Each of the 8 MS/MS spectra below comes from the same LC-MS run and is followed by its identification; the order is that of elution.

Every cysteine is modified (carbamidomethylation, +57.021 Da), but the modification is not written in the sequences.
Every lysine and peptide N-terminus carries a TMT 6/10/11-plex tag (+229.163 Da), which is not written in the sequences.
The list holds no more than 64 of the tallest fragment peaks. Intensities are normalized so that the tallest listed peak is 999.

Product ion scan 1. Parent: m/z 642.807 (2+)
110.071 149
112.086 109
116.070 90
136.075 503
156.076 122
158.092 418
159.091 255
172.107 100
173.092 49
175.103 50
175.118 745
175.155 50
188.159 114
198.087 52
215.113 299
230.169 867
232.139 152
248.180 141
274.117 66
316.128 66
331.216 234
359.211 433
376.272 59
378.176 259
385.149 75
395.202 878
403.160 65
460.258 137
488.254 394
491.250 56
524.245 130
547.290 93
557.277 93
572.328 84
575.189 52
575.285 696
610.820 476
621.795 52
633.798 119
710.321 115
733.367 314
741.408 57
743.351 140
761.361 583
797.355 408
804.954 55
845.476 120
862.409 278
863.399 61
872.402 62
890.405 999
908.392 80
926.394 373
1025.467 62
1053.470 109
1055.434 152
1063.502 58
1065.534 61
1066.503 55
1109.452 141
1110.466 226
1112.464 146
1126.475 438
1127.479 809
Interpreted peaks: 112.086 is imm. R-NH3, 136.075 is imm. Y, 158.092 is y1-NH3, 159.091 is imm. W, 175.118 is y1, 215.113 is y2-NH3, 230.169 is intact tag, 232.139 is y2, 274.117 is internal SW, 316.128 is internal WE, 331.216 is a1, 359.211 is b1, 378.176 is y3-NH3, 385.149 is internal ESW-H2O, 395.202 is y3, 403.160 is internal ESW, 460.258 is a2, 488.254 is b2, 524.245 is y4, 547.290 is a3, 557.277 is b3-H2O, 575.285 is b3, 633.798 is parent-H2O²⁺, 710.321 is y5, 733.367 is a4, 743.351 is b4-H2O, 761.361 is b4, 797.355 is y6, 862.409 is a5, 872.402 is b5-H2O, 890.405 is b5, 908.392 is y7-H2O, 926.394 is y7, 1025.467 is a6, 1053.470 is b6
Shortlist:
1. EESWEYGR	very strong
Modifications: only the fixed ones
Theoretical neutral mass: 1283.5985 Da
Intensity explained: 72%
Cleavages seen: 7 of 7
Protein: Putative RNA-binding protein Luc7-like 1 (Luc7l, Q9CYI4)
Protein's organism: Mus musculus
Residues the ladder does not order: none

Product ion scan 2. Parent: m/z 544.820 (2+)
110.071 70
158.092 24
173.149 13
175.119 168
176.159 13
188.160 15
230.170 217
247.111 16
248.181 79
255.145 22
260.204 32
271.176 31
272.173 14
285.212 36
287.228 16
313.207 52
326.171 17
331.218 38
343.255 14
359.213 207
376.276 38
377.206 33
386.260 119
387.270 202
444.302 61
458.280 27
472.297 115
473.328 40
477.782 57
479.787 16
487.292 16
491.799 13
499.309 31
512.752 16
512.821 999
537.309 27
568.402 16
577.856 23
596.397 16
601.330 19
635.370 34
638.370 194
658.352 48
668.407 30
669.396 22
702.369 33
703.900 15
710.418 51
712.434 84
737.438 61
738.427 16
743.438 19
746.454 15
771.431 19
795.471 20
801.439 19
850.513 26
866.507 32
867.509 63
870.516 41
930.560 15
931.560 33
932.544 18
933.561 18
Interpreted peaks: 158.092 is y1-NH3, 175.119 is y1, 230.170 is intact tag, 271.176 is y2-NH3, 377.206 is b1, 387.270 is y3, 512.821 is parent-CH4SO²⁺, 638.370 is b4-CH4SO, 702.369 is b4, 712.434 is y6, 737.438 is b5-CH4SO, 801.439 is b5
Shortlist:
1. M[Oxidation]PLDVLR	strong
Modifications: oxidation on M1
Theoretical neutral mass: 1087.6263 Da
Intensity explained: 53%
Cleavages seen: 4 of 6
Protein: Ras-related protein Rab-12 (Rab12, P35283)
Protein's organism: Mus musculus
Residues the ladder does not order: P2-D4

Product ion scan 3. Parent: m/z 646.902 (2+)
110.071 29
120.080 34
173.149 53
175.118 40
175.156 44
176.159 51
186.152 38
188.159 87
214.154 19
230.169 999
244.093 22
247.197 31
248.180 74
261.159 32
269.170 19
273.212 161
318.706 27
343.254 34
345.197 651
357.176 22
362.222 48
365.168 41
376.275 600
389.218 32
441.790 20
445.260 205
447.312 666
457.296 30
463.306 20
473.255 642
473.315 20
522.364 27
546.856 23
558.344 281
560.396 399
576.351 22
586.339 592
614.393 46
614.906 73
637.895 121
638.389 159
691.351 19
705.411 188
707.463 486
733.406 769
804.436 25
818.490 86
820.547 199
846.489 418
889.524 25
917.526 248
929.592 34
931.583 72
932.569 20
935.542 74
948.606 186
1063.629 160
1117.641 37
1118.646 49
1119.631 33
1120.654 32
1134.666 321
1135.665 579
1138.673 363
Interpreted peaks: 120.080 is imm. F, 230.169 is intact tag, 261.159 is internal LF, 345.197 is b1, 376.275 is y1, 389.218 is internal QLF, 445.260 is a2, 447.312 is y2, 473.255 is b2, 558.344 is a3, 560.396 is y3, 586.339 is b3, 637.895 is parent-H2O²⁺, 638.389 is parent-NH3²⁺, 705.411 is a4, 707.463 is y4, 733.406 is b4, 818.490 is a5, 820.547 is y5, 846.489 is b5, 917.526 is b6, 931.583 is y6-NH3, 948.606 is y6
Shortlist:
1. DQLFIAK	very strong
Modifications: only the fixed ones
Theoretical neutral mass: 1291.7906 Da
Intensity explained: 74%
Cleavages seen: 6 of 6
Protein: Inositol polyphosphate 5-phosphatase K (Inpp5k, Q8C5L6)
Protein's organism: Mus musculus
Residues the ladder does not order: none

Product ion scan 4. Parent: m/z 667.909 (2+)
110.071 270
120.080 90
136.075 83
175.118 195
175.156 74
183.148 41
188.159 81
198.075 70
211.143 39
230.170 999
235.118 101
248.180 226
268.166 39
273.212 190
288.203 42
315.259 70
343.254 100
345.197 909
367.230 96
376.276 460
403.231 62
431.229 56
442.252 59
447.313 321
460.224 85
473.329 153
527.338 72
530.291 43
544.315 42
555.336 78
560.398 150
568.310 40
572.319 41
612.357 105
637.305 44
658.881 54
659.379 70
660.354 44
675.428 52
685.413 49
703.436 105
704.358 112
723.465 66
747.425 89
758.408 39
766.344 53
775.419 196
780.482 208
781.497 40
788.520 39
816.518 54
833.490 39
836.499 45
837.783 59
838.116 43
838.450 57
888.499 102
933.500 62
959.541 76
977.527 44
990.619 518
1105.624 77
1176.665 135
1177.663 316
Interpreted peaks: 136.075 is imm. Y, 183.148 is internal PL-CO, 211.143 is internal PL, 230.170 is intact tag, 268.166 is internal PLG, 345.197 is b1, 376.276 is y1, 431.229 is internal PLGY, 442.252 is b2, 447.313 is y2, 527.338 is a3, 544.315 is internal PLGYI, 555.336 is b3, 560.398 is y3, 612.357 is b4, 723.465 is y4, 747.425 is a5, 775.419 is b5, 780.482 is y5, 888.499 is b6, 959.541 is b7, 990.619 is y7
Shortlist:
1. DPLGYIAK	very strong
Modifications: only the fixed ones
Theoretical neutral mass: 1333.8011 Da
Intensity explained: 56%
Cleavages seen: 7 of 7
Residues the ladder does not order: none

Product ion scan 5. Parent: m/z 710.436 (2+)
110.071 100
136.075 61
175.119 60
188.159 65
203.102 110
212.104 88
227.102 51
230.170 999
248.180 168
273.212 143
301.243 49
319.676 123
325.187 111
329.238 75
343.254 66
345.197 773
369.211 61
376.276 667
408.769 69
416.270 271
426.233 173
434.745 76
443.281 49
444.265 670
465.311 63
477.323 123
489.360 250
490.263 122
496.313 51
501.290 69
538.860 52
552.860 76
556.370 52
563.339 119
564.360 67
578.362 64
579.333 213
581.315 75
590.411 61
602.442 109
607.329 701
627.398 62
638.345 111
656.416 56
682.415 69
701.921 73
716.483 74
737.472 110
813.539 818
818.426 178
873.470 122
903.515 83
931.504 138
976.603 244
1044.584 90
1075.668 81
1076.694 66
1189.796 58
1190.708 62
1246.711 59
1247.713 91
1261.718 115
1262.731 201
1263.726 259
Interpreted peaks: 136.075 is imm. Y, 212.104 is internal PN, 230.170 is intact tag, 325.187 is internal PNL, 345.197 is b1, 376.276 is y1, 416.270 is a2, 444.265 is b2, 489.360 is y2, 579.333 is a3, 602.442 is y3, 607.329 is b3, 701.921 is parent-NH3²⁺, 716.483 is y4, 813.539 is y5, 818.426 is b5, 903.515 is a6, 931.504 is b6, 976.603 is y6, 1044.584 is b7, 1075.668 is y7
Shortlist:
1. DVYPNLLK	very strong
Modifications: only the fixed ones
Theoretical neutral mass: 1418.8539 Da
Intensity explained: 63%
Cleavages seen: 7 of 7
Protein: Non-structural maintenance of chromosomes element 3 homolog (Nsmce3, Q9CPR8)
Protein's organism: Mus musculus
Residues the ladder does not order: none

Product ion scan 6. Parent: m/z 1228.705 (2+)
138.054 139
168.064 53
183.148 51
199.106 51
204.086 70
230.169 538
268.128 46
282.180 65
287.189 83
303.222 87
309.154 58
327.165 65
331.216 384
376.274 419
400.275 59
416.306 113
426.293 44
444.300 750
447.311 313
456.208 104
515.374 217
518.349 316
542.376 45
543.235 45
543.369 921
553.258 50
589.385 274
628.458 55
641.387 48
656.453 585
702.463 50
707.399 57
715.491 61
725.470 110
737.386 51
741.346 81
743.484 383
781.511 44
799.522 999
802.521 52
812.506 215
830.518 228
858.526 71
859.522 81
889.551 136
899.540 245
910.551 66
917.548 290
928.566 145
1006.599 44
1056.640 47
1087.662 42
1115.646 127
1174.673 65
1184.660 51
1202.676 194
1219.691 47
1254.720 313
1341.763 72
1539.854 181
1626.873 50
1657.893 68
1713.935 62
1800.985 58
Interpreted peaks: 199.106 is internal PT, 230.169 is intact tag, 282.180 is internal PLA, 303.222 is a1, 309.154 is internal PTQ-H2O, 327.165 is internal PTQ, 331.216 is b1, 376.274 is y1, 416.306 is a2, 426.293 is b2-H2O, 444.300 is b2, 447.311 is y2, 456.208 is internal PTQE, 515.374 is a3, 518.349 is y3, 543.369 is b3, 553.258 is internal PTQEP, 589.385 is y4, 628.458 is a4, 656.453 is b4, 702.463 is y5, 715.491 is a5, 725.470 is b5-H2O, 743.484 is b5, 799.522 is y6, 802.521 is a6, 812.506 is b6-H2O, 830.518 is b6, 889.551 is a7, 899.540 is b7-H2O, 910.551 is y7-H2O, 917.548 is b7, 928.566 is y7, 1115.646 is b9, 1184.660 is b10-H2O, 1202.676 is b10, 1219.691 is parent-H2O²⁺, 1254.720 is y10, 1341.763 is y11, 1539.854 is y13, 1626.873 is y14, 1657.893 is b14
Shortlist:
1. TLVLSSSPTSPTQEPLAAAK	very strong
Modifications: only the fixed ones
Theoretical neutral mass: 2455.3940 Da
Intensity explained: 88%
Cleavages seen: 16 of 19
Protein: Rab-3A-interacting protein (Rab3ip, Q68EF0)
Protein's organism: Mus musculus
Residues the ladder does not order: P8-T9, P11-Q13

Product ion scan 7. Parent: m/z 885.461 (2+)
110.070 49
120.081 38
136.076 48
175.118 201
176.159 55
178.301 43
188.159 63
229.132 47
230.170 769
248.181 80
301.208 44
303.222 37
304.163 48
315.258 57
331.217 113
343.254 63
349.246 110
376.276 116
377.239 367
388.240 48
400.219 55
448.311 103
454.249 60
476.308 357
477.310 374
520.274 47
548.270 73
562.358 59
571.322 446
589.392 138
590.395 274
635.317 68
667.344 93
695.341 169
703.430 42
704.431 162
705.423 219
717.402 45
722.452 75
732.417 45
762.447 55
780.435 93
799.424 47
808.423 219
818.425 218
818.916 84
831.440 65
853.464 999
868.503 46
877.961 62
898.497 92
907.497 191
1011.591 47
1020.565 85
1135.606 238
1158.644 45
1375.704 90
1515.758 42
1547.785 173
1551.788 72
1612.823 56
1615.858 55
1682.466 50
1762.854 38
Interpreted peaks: 120.081 is imm. F, 175.118 is y1, 230.170 is intact tag, 303.222 is a1, 304.163 is y2, 331.217 is b1, 388.240 is b2, 400.219 is y3-NH3, 520.274 is a3, 548.270 is b3, 571.322 is y5-CH4SO, 635.317 is y5, 667.344 is a4, 695.341 is b4, 808.423 is b5, 853.464 is parent-CH4SO²⁺, 898.497 is y8-CH4SO, 907.497 is b6, 1011.591 is y9-CH4SO, 1020.565 is b7, 1135.606 is b8, 1375.704 is y12-CH4SO
Shortlist:
1. TGCFIVIDAM[Oxidation]LER	very strong
Modifications: oxidation on M10
Theoretical neutral mass: 1768.9055 Da
Intensity explained: 49%
Cleavages seen: 10 of 12
Residues the ladder does not order: A9-L11

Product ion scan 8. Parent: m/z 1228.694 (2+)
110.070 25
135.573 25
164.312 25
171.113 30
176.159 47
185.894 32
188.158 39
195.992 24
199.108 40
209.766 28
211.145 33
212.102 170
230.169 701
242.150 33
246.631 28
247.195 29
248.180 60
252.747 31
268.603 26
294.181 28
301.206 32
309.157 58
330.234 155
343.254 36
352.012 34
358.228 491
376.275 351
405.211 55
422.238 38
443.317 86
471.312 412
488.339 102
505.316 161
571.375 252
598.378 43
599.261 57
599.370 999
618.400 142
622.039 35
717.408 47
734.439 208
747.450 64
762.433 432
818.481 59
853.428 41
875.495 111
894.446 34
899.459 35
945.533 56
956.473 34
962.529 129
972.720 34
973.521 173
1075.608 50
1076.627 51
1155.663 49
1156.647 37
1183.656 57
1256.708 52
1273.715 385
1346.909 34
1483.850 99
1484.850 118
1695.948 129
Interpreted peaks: 171.113 is internal PT-CO, 199.108 is internal PT, 211.145 is internal PL, 212.102 is internal PN, 230.169 is intact tag, 242.150 is internal LQ, 309.157 is internal PNP, 330.234 is a1, 358.228 is b1, 376.275 is y1, 405.211 is internal LQY, 422.238 is internal PNPL, 443.317 is a2, 471.312 is b2, 505.316 is y2, 571.375 is a3, 599.370 is b3, 618.400 is y3, 734.439 is a4, 747.450 is y4, 762.433 is b4, 818.481 is y5, 875.495 is y6, 945.533 is a6, 962.529 is y7, 973.521 is b6, 1075.608 is y8, 1155.663 is a8, 1183.656 is b8, 1273.715 is y10, 1483.850 is y12, 1484.850 is y12 M+1
Shortlist:
1. QLQYPNPLPTLSGAELEK	very strong
Modifications: only the fixed ones
Theoretical neutral mass: 2455.3728 Da
Intensity explained: 82%
Cleavages seen: 14 of 17
Residues the ladder does not order: P5-N6, P7-L8, P9-T10

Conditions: Species listed for the study: Homo sapiens and Mus musculus. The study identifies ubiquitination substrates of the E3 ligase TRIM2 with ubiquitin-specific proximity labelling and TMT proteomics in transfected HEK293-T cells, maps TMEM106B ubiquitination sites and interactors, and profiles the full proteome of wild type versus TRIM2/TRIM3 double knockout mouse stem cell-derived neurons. Sample conditions: method: TMT isobaric labelling, high pH reversed-phase fractionation, nanoLC-MS/MS DDA; fraction: fraction 3. Protease: trypsin. The peptide ions were fragmented by HCD.